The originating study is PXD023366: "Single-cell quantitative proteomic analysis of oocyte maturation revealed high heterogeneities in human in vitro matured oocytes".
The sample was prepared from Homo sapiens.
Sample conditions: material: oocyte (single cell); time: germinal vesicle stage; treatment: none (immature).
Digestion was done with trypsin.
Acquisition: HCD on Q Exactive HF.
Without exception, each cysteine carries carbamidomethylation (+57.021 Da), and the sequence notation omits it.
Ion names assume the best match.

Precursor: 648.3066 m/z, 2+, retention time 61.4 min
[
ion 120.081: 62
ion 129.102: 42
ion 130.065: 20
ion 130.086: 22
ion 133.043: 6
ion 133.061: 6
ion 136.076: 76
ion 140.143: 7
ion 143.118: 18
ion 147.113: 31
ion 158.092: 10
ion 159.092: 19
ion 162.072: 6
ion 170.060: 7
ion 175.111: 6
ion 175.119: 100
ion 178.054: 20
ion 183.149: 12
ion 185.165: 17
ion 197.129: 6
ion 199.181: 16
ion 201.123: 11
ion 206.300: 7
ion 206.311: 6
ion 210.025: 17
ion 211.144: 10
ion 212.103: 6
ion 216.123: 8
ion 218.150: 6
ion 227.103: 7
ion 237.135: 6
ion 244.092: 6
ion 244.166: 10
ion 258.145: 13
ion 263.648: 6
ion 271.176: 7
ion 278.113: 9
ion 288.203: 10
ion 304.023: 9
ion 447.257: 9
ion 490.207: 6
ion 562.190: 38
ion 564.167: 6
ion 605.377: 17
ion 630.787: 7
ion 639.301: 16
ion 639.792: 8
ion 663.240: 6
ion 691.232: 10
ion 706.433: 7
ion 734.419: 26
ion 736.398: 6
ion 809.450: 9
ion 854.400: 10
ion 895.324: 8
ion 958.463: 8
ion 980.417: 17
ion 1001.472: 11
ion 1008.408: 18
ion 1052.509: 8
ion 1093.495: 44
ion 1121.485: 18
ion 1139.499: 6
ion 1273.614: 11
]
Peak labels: y1 +R (175.119), y2 +I (288.203), y5 +FGI (605.377), y6 +E (734.419), b3 +GGY (278.113), b5 +FD(na) (562.190), b6 +E (691.232), b8 +FG (895.324), b9 +I (1008.408), b10 +I (1121.485), y1-NH3 (158.092), y2-NH3 (271.176), y7-NH3 (854.400), y8-NH3 (1001.472), a6 (663.240), a9 (980.417), a10 (1093.495), precursor-H2O^2 (639.301), precursor-NH3^2 (639.792), imm(F) (120.081), imm(Y) (136.076)
Proposed peptide: GGYFDEFGIIR, carrying a sodium ion in place of a proton (+21.982 Da) at an undetermined site
Assignment confidence: fairly confident
From protein: Glucose-6-phosphate 1-dehydrogenase (G6PD, P11413) | Location: 247-257 | Protein's organism: Homo sapiens | Measured neutral mass: 1294.599 Da